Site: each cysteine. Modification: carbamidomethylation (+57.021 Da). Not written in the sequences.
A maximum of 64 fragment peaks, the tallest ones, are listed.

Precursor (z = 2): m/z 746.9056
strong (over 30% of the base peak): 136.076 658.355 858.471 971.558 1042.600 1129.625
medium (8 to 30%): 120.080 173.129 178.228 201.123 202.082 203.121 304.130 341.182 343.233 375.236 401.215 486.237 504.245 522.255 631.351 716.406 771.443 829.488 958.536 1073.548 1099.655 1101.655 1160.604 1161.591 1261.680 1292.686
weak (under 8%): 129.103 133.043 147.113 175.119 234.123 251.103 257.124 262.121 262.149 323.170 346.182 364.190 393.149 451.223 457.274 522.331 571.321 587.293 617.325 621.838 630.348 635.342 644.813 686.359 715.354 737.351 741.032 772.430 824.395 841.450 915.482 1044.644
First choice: SLYSAISLSNNPVK, almost certain, 99%
Calculated monoisotopic mass: 1491.7933 Da; Cleavages seen: 11 of 13; Order not shown by the fragments: S1-L2, P12-V13
Matched peaks: y1 147.113 | y3 343.233 | y4 457.274 | y5 571.321 | y6 658.355 | y7 771.443 | y8 858.471 | y9 971.558 | y10 1042.600 | y11 1129.625 | y12 1292.686 | b2 201.123 | b3 364.190 | b4 451.223 | b5 522.255 | b6 635.342 | y1-18 129.103 | y8-17 841.450 | b3-18 346.182 | b5-18 504.245 | b6-18 617.325 | a2 173.129 | internal SN 202.082 | internal YS 251.103 | immonium Y 136.076

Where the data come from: enzyme=trypsin. MS instrument: Orbitrap Fusion Lumos | fragmentation: HCD.